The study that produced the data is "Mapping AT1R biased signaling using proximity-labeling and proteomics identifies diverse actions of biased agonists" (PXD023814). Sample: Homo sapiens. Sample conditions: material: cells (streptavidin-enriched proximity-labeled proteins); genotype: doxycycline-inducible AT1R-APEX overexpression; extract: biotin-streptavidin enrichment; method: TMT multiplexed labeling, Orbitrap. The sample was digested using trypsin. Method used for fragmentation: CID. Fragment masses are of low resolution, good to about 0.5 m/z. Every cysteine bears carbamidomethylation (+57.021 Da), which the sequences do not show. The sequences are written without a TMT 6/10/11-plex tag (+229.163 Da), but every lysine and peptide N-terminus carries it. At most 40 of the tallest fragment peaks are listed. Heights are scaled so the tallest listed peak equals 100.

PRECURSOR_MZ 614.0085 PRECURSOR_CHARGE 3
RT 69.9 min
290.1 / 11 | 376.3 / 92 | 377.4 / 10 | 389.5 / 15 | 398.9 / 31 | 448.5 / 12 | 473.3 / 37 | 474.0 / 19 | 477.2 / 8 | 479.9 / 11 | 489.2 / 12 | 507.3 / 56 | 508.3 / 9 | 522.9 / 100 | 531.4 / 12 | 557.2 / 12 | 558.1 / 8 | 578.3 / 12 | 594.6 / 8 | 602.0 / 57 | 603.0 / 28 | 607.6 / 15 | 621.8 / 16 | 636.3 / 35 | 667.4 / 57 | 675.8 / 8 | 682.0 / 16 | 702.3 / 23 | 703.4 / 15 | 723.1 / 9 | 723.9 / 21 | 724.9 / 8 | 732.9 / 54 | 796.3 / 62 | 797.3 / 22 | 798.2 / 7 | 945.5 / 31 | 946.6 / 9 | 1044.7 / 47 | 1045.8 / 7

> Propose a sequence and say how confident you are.
LFVINEVCEMK
Assignment confidence: 99%

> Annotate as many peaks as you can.
ion	m/z
y1	376.3
y2	507.3
y3	636.3
y4	796.3
y4(2+)	398.9
y5(2+)	448.5
y9(2+)	675.8
b6	945.5
b6(2+)	473.3
b7	1044.7
b7(2+)	522.9
b9(2+)	667.4
b10(2+)	732.9
y2-H2O	489.2
b10-H2O(2+)	723.9
y1 iso1	377.4
y2 iso1	508.3
y4 iso1	797.3
b6 iso1	946.6
b7 iso1	1045.8

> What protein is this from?
Ribosome biogenesis protein BRX1 homolog (BRIX1, Q8TDN6), residues 100 to 110.

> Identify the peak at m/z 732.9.
The peak at m/z 732.9 comes from b10(2+), that is, the first 10 residues (LFVINEVCEM), charge 2+.

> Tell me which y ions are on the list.
y1, y2, y3, y4, y5 and y9.